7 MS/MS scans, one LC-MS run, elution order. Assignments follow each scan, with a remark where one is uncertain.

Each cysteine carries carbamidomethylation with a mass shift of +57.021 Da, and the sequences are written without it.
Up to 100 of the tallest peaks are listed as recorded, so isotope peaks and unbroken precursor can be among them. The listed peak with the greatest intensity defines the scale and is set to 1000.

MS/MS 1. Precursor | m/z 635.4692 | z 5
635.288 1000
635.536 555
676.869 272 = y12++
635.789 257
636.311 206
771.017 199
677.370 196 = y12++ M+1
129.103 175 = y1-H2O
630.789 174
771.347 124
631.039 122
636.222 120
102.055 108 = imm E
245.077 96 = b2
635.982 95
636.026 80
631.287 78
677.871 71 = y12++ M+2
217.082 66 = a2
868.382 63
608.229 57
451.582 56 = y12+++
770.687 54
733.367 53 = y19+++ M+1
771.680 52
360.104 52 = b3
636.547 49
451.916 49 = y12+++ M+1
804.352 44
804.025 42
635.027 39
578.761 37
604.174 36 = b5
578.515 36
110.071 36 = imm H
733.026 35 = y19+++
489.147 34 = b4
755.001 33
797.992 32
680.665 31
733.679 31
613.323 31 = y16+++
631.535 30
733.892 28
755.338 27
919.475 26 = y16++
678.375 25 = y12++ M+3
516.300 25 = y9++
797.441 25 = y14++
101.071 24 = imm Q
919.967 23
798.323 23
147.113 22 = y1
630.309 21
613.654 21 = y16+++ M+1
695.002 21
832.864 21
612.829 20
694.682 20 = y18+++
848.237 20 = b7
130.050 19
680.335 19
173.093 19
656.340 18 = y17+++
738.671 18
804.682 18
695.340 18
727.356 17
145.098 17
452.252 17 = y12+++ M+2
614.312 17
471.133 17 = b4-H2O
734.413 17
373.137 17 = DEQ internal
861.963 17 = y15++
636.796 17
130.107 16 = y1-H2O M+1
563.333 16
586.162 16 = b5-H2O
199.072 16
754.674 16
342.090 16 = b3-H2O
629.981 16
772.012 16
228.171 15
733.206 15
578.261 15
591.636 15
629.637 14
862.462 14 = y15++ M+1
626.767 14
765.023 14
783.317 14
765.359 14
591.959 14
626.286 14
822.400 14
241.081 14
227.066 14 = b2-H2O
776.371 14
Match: DEDEDEDEDDEDEQIPSHPPRRPSHGK
Chance of being right: 99%
Calculated monoisotopic mass: 3172.3090 Da
Neutral mass: 3172.310 Da
Specificity: one end was not made by the enzyme
Order taken from the database: D1-E2, E6-D7, Q14-I15, P16-H18, P19-G26

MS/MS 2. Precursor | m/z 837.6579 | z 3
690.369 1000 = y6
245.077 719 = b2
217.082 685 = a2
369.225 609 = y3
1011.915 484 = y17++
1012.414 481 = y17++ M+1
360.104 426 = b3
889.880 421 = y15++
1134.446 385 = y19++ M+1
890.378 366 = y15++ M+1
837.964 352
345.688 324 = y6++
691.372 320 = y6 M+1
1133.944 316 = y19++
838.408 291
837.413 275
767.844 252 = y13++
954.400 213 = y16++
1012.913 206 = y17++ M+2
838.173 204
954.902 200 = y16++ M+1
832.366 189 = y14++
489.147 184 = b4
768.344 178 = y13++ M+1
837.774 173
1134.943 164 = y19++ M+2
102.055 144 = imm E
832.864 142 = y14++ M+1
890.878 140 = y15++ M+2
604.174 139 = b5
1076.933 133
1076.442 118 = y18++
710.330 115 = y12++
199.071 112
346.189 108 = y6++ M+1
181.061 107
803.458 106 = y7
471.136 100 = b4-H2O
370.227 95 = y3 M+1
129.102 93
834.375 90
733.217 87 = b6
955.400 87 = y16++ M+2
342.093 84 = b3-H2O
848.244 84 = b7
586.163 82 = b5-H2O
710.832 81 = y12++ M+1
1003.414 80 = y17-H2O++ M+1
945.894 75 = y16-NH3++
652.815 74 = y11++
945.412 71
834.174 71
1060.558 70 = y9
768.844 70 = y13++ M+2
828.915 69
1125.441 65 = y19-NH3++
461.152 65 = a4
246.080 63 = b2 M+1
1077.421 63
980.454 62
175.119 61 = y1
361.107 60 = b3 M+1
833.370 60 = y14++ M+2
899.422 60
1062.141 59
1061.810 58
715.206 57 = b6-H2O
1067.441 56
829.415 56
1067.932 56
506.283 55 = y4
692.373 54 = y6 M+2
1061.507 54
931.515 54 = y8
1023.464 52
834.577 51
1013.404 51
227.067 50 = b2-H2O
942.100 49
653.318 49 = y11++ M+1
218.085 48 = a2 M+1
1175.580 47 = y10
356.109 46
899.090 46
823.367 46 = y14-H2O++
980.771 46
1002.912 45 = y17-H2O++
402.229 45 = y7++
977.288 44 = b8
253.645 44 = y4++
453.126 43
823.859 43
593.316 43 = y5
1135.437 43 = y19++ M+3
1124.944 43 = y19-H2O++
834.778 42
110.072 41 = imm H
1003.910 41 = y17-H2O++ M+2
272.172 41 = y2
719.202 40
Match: DEDEDEDEDDEDEQIPSHPPR
Chance of being right: 99%
Calculated monoisotopic mass: 2509.9477 Da
Neutral mass: 2509.952 Da
Specificity: one end was not made by the enzyme
Order taken from the database: D1-E2

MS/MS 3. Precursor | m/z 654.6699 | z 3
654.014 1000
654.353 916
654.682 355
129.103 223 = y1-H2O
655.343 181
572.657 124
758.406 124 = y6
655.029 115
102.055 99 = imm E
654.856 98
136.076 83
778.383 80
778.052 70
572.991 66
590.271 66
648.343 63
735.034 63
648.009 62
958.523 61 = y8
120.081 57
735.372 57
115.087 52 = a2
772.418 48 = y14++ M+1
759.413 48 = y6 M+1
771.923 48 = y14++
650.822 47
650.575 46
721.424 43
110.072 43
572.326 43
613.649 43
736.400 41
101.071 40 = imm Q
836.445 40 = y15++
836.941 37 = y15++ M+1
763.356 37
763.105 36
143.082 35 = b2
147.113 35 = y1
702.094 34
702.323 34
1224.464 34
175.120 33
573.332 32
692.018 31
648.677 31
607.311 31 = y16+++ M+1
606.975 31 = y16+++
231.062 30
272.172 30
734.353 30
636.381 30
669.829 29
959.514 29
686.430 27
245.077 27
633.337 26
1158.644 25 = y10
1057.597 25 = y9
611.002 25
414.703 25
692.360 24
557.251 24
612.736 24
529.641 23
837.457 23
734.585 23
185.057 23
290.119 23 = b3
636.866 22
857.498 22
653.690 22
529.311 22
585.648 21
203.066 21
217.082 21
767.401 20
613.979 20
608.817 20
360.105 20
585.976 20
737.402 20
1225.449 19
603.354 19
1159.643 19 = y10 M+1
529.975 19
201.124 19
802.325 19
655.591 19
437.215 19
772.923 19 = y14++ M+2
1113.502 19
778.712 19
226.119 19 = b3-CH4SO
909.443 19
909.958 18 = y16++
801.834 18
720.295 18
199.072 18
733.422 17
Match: AAM(+15.99)EN(+0.98)GVLTVTVPKEEQK as its M+1 isotope
Chance of being right: 80%
Neutral mass: 1960.988 Da (M+1 peak)

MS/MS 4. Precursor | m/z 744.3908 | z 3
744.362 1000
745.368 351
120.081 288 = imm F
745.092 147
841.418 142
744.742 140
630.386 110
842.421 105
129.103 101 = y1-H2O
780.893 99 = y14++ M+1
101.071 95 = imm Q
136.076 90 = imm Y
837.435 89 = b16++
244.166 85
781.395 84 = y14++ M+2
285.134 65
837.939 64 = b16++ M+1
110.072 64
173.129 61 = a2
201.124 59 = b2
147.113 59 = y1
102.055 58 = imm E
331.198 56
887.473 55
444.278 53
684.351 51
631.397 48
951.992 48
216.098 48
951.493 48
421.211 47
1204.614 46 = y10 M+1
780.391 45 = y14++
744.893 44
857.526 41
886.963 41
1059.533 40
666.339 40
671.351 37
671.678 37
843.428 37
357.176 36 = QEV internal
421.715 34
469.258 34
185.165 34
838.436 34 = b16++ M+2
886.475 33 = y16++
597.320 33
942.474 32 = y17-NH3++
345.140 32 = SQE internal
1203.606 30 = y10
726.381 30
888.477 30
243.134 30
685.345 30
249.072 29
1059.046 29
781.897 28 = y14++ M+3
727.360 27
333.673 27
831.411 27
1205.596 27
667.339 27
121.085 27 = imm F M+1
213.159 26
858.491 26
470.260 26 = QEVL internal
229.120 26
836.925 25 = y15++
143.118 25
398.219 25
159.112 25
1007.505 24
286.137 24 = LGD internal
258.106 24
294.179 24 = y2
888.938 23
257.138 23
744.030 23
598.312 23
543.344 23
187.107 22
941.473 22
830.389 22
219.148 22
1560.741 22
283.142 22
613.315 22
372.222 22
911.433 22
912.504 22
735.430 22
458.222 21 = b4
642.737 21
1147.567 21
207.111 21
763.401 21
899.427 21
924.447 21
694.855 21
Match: ISQEVLGDALGEEFKGYVFK as its M+2 isotope
Chance of being right: 50%
Lower-ranked matches: ISQEVIGDALGEEFKGYVFK as its M+2 isotope (50%)
Neutral mass: 2230.151 Da (M+2 peak)

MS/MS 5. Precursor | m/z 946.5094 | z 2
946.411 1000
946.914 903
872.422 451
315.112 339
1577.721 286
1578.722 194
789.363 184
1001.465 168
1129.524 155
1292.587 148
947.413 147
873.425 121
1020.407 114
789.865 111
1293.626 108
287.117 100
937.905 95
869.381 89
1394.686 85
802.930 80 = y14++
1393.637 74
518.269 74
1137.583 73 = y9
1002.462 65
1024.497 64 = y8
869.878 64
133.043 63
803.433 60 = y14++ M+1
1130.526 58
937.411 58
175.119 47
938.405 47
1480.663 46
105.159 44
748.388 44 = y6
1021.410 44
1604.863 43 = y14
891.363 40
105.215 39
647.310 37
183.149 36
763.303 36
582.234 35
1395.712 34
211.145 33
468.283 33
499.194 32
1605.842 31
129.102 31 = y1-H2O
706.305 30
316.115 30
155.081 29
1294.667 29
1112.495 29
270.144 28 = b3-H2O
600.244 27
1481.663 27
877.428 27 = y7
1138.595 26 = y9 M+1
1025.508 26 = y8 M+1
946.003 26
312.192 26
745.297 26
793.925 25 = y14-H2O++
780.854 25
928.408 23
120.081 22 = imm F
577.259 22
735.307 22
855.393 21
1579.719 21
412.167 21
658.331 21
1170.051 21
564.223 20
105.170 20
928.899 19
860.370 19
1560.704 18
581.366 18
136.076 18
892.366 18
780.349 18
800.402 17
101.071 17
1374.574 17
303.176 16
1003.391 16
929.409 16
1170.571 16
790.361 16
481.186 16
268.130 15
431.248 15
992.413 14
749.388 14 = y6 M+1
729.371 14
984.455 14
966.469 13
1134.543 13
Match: STVPLTGVIFEPFEEVK
Chance of being right: 75%
Neutral mass: 1891.004 Da

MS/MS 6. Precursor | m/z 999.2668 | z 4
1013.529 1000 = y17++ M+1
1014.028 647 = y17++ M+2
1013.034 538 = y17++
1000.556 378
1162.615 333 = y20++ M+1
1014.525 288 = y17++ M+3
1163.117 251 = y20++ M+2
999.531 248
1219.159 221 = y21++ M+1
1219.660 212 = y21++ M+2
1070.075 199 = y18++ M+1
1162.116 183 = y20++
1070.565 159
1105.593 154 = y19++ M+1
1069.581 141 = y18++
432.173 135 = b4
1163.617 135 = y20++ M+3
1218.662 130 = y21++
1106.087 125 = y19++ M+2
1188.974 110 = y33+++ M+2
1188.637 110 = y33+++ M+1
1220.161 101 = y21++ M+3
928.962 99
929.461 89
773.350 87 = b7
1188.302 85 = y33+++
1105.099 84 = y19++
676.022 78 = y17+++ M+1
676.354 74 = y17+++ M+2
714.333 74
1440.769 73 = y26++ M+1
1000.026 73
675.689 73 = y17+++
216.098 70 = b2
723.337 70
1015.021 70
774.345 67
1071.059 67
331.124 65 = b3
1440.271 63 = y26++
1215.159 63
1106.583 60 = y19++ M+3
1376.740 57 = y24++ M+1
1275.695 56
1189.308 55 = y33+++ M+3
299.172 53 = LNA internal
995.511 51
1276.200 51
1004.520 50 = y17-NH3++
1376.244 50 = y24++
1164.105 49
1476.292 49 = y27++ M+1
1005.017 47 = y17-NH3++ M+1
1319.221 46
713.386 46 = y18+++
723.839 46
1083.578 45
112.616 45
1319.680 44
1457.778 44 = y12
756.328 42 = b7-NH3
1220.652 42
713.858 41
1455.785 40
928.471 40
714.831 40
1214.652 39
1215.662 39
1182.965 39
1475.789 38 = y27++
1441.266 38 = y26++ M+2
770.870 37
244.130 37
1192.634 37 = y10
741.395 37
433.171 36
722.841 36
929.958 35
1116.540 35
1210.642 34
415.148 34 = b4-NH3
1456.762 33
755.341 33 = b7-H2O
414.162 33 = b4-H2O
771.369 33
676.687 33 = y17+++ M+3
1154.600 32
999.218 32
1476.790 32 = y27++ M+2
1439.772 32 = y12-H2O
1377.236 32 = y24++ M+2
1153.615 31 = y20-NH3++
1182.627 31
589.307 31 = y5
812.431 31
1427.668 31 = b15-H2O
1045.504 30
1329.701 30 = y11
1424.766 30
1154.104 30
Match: TNDTPMIGTLAGAN(+0.98)SLLNALPEEVIQHTFNLKSQQAR
Chance of being right: 50%
Lower-ranked matches: TNDTPMIGTLAGANSLLNALPEEVIQHTFNLKSQQAR as its M+1 isotope (5%)
Neutral mass: 3993.038 Da

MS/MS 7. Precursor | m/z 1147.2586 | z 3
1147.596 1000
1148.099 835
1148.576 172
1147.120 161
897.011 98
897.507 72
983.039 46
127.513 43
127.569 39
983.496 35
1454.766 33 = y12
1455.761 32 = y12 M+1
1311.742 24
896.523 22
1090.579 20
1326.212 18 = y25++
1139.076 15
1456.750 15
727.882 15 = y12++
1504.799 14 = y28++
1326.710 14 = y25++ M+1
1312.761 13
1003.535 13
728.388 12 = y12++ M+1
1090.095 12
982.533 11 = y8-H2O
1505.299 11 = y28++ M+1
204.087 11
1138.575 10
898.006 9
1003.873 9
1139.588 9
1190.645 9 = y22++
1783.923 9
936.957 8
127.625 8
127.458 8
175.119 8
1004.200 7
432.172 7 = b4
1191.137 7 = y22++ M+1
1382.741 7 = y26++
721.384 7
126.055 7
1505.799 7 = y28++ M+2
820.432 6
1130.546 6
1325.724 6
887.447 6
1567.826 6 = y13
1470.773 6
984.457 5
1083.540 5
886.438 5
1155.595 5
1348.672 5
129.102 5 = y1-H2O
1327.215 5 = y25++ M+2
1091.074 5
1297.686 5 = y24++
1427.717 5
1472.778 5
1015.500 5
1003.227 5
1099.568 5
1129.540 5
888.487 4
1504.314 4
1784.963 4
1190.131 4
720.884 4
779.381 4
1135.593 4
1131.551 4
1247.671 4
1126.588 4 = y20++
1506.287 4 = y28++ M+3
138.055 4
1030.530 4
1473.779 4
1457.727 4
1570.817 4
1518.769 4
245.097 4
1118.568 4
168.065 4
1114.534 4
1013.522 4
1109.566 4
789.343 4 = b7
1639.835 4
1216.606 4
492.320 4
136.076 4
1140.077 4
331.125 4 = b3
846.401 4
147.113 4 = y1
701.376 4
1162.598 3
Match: TNDTPM(+15.99)IGTLAGAN(+0.98)SLLNALPEEVIQHTFNLK
Chance of being right: 35%
Lower-ranked matches: TNDTPM(+15.99)IGTLAGANSLLN(+0.98)ALPEEVIQHTFNLK (30%)
Neutral mass: 3438.754 Da

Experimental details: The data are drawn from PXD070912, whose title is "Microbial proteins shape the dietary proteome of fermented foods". Sample conditions: material: tempeh; extract: SDS lysate, S-Trap tryptic peptides. Digestion: trypsin. Recorded with HCD fragmentation (instrument: Orbitrap Exploris 480).